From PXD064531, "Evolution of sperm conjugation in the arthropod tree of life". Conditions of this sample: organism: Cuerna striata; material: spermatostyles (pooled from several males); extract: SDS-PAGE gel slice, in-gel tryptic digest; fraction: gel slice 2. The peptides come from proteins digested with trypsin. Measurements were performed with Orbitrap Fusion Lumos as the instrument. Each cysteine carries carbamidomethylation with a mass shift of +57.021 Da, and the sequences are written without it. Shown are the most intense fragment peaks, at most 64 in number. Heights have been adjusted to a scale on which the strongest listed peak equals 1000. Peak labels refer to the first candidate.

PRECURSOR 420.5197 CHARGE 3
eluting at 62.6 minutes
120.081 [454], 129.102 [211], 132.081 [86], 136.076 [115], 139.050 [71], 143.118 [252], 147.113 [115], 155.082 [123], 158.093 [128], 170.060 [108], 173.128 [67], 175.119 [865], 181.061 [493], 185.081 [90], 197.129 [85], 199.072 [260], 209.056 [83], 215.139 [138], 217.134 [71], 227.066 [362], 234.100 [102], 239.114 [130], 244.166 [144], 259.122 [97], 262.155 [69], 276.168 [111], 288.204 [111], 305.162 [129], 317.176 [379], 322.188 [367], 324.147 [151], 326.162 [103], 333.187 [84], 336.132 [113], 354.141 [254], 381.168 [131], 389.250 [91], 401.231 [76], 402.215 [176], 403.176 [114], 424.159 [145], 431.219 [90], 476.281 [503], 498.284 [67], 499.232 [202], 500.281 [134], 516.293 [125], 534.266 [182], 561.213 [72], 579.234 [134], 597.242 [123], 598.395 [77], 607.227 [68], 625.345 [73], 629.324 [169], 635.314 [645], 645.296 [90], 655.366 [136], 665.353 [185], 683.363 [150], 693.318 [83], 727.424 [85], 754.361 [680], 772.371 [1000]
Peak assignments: {"y6": 772.371, "y1": 175.119, "y6-18": 754.361, "y5": 635.314, "imm F": 120.081, "y2": 322.188, "b2-18": 227.066, "int(HTD)": 354.141, "y8-18^2+": 499.232, "y4": 534.266, "y3-17": 402.215, "int(WH)": 324.147, "int(GWH)": 381.168, "int(HT)": 239.114, "y2-17": 305.162, "y1-17": 158.093, "int(HTD-18)": 336.132, "y4-17^2+": 259.122, "y3-18": 401.231, "b5-18": 607.227}
Sequence: EDGWHTDPFR, 99%
Mods: none; Molecular formula: C56H74N16O18; Error: +0.5 ppm; Share of listed intensity explained: 50%; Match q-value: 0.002; Source protein: Peptidase M20 dimerisation domain-containing protein (g.19007, A0A1B6EJU9); Observed mass: 1258.537 Da